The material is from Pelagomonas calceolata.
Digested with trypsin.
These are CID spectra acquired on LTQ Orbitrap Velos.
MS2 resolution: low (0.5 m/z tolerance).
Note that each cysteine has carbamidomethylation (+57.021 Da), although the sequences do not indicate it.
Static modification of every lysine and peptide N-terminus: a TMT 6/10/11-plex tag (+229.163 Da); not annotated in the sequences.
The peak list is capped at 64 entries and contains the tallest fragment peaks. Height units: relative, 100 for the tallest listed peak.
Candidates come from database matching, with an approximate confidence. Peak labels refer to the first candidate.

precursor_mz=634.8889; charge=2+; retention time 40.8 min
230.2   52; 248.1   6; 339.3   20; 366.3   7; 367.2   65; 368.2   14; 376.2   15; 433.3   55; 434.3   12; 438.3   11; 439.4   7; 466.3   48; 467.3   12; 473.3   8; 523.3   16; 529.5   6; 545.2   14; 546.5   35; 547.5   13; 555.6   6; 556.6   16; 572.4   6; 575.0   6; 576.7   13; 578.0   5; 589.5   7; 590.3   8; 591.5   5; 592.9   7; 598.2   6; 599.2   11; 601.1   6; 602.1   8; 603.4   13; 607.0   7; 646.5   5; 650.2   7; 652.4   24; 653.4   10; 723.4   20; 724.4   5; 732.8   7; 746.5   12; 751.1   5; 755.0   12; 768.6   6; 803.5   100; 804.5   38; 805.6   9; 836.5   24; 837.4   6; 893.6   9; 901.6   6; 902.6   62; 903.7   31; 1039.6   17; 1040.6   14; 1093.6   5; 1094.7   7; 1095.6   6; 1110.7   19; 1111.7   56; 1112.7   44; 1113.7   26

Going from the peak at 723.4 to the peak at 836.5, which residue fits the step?
gap=113.1; residue=leucine or isoleucine (L/I); residue mass=113.1

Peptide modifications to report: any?
Negative.

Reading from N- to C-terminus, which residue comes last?
K, lysine.

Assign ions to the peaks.
y1 376.2 | y2 433.3 | y3 546.5 | y5 803.5 | y6 902.6 | b1 367.2 | b2 466.3 | b4 723.4 | b5 836.5 | b6 893.6 | a1 339.3 | a2 438.3 | b1+i 368.2 | y2+i 434.3 | b2+i 467.3 | y3+i 547.5 | b4+i 724.4 | y5+i 804.5 | b5+i 837.4 | y6+i 903.7

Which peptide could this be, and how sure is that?
* HVQELGK, 0.95